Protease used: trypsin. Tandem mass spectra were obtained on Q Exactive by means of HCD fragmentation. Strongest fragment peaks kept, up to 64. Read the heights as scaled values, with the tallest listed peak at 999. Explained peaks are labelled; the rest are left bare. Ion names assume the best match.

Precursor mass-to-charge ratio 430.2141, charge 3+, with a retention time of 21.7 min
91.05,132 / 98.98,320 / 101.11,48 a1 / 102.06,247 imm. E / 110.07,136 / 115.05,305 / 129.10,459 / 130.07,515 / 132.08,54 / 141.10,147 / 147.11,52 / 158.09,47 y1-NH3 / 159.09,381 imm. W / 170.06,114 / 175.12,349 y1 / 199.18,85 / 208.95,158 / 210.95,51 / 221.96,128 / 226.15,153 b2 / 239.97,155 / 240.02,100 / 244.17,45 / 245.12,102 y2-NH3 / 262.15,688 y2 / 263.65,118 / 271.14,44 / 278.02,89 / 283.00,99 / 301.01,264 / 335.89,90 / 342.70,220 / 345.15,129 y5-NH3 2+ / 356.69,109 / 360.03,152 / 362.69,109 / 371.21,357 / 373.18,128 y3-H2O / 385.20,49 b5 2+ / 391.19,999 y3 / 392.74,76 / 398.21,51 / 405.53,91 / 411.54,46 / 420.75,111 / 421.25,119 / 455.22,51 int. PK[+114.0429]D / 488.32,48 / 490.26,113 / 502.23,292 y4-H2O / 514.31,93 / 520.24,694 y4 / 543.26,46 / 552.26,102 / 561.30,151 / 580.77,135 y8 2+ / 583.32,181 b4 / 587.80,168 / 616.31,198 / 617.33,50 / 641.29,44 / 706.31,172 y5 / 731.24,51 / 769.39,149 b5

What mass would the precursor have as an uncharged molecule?
First m/z − 1.00728, then × 3: 1287.620 Da.

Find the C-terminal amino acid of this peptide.
Arginine, i.e. R.

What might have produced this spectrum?
KPK[+114.0429]DWEESR
Estimated confidence: near certain